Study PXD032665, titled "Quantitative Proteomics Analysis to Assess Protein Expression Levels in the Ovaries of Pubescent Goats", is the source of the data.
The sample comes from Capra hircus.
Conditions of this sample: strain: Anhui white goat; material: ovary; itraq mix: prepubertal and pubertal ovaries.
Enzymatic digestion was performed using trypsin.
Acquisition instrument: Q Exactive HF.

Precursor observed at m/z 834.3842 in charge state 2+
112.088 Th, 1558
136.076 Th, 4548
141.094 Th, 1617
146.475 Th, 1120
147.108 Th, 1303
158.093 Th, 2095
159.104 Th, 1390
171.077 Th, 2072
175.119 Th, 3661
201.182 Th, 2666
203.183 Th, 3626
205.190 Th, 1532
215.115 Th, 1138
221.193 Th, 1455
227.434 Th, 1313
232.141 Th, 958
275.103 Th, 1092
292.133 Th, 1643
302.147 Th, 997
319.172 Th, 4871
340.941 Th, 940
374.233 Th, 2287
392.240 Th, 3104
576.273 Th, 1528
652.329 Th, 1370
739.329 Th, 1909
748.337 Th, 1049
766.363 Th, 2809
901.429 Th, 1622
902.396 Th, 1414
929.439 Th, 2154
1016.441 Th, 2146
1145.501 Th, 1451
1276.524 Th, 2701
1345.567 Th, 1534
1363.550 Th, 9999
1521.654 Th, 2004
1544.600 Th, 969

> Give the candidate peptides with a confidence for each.
[iTRAQ8plex]-SMENYYQESGR [99%]

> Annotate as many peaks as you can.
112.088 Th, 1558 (immonium R-NH3)
136.076 Th, 4548 (immonium Y)
141.094 Th, 1617 (unknown)
146.475 Th, 1120 (unknown)
147.108 Th, 1303 (unknown)
158.093 Th, 2095 (y1-NH3)
159.104 Th, 1390 (unknown)
171.077 Th, 2072 (unknown)
175.119 Th, 3661 (y1)
201.182 Th, 2666 (unknown)
203.183 Th, 3626 (unknown)
205.190 Th, 1532 (unknown)
215.115 Th, 1138 (y2-NH3)
221.193 Th, 1455 (unknown)
227.434 Th, 1313 (unknown)
232.141 Th, 958 (y2)
275.103 Th, 1092 (unknown)
292.133 Th, 1643 (unknown)
302.147 Th, 997 (y3-NH3)
319.172 Th, 4871 (y3)
340.941 Th, 940 (unknown)
374.233 Th, 2287 (unknown)
392.240 Th, 3104 (b1)
576.273 Th, 1528 (y5)
652.329 Th, 1370 (b3)
739.329 Th, 1909 (y6)
748.337 Th, 1049 (unknown)
766.363 Th, 2809 (b4)
901.429 Th, 1622 (unknown)
902.396 Th, 1414 (y7)
929.439 Th, 2154 (b5)
1016.441 Th, 2146 (y8)
1145.501 Th, 1451 (y9)
1276.524 Th, 2701 (y10)
1345.567 Th, 1534 (unknown)
1363.550 Th, 9999 (unknown)
1521.654 Th, 2004 (unknown)
1544.600 Th, 969 (unknown)

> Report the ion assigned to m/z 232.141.
The ion y2 gives the peak at m/z 232.141; it corresponds to the last 2 residues (GR), charge 1+.

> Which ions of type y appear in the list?
y1, y2, y3, y5, y6, y7, y8, y9 and y10.

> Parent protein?
ATP-dependent DNA helicase (RECQL, A0A452FXI8), residues 394 to 404 (other genes whose proteins hold it: 2).

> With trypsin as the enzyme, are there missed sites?
Missed sites: 0.